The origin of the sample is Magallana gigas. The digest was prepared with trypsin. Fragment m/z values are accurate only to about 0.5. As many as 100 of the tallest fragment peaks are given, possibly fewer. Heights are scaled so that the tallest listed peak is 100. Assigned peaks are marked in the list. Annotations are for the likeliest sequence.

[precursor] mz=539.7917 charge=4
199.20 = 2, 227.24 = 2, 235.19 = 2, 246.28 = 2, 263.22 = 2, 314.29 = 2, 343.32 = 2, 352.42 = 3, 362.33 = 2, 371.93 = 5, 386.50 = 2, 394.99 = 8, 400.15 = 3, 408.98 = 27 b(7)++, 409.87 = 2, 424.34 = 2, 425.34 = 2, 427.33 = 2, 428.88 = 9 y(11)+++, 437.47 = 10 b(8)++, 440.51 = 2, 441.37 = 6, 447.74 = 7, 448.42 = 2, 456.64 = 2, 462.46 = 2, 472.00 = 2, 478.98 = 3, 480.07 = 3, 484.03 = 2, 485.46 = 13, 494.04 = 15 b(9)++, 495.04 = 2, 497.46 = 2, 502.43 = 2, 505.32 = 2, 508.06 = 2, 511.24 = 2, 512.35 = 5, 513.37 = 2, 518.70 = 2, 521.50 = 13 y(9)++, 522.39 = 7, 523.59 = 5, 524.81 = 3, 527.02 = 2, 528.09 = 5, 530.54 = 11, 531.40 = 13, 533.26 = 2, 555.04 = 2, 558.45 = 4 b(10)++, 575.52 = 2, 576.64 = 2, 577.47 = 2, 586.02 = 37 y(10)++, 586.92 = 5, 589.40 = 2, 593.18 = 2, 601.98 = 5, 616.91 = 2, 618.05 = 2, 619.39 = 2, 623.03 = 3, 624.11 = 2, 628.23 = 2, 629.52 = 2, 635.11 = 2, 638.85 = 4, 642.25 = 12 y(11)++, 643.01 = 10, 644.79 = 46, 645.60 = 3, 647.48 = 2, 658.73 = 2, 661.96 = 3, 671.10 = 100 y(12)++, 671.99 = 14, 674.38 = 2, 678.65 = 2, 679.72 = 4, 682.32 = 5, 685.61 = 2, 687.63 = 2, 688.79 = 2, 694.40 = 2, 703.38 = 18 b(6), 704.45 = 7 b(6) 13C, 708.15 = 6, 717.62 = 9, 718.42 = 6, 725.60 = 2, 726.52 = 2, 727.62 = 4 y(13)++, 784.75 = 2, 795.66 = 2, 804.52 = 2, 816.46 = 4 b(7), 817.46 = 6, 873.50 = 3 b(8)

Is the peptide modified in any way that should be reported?
Nope.

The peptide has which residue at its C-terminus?
That is arginine (R).

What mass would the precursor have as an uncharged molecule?
2155.138 Da, which is the difference m/z − 1.00728 multiplied by 4.

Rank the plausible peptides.
RPFTSNIGLEELGIPKDNR
How sure: 0.99

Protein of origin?
Dihydrolipoyl dehydrogenase (CGI_10028528, K1Q330), residues 1403 to 1421; number of other genes with the same peptide: 3.

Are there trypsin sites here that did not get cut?
1, on the C-terminal side of K16.